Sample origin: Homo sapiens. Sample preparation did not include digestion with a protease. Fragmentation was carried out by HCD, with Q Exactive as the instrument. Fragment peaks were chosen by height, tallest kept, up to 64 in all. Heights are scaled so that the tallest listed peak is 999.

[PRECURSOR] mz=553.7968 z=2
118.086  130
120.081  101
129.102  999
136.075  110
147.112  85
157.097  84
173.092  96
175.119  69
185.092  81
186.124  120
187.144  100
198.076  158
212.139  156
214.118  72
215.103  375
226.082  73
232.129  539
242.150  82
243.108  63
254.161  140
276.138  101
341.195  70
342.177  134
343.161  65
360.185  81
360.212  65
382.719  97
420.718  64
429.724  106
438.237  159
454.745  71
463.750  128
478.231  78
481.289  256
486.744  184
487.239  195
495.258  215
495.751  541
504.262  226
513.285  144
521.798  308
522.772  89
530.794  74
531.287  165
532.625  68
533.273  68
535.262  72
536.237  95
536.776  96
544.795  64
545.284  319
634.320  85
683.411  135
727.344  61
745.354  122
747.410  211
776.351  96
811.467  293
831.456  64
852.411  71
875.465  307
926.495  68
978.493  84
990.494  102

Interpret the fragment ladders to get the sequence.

The precursor m/z of 553.7968 at charge 2+ translates to a neutral mass of 1105.579 Da.

y ladder, read from the C-terminal end, beginning with water plus a proton (19.018):
y1 118.086: +99.068 = V
y2 232.129: +114.043 = N
y3 360.185: +128.056 = Q
y 831.456: +471.271 = a stretch of undetermined residues
y 978.493: +147.037 = M(+15.99)
Whole peptide (MH+) minus the last y ion: 128.09 = K

From the N-terminus, the b series, with one proton (1.007) as its origin:
b2 276.138: +275.131 = a mass that would fit F + Q, or K + M(+15.99)
b4 533.273: +257.135 = a mass that would fit A + W, or E + K, or R + T
b5 634.320: +101.047 = T
b6 747.410: +113.090 = L/I
b7 875.465: +128.055 = Q
MH+ less water exceeds the last b ion by 213.11, corresponding to a mass that would fit G + R, or N + V

Combined: KM[+15.9949]<gap 257.135>TLQNV. These steps give only the mass of each gap. I and L are not distinguished.

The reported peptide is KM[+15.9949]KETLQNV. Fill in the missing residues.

257.135 = KE (calculated 257.138)
The whole peptide comes to 1105.580 Da, against 1105.579 measured.

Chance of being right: 0.99
Fragment annotation:
* 118.086 = y1
* 212.139 = b2-CH4SO
* 214.118 = y2-H2O
* 215.103 = y2-NH3
* 232.129 = y2
* 276.138 = b2
* 342.177 = y3-H2O
* 343.161 = y3-NH3
* 360.185 = y3
* 429.724 = b7-NH3 2+
* 438.237 = b7 2+
* 486.744 = b8-NH3 2+
* 495.258 = b8 2+
* 521.798 = p-CH4SO 2+
* 533.273 = b4
* 544.795 = p-H2O 2+
* 545.284 = p-NH3 2+
* 634.320 = b5
* 683.411 = b6-CH4SO
* 747.410 = b6
* 811.467 = b7-CH4SO
* 831.456 = y7
* 875.465 = b7
* 978.493 = y8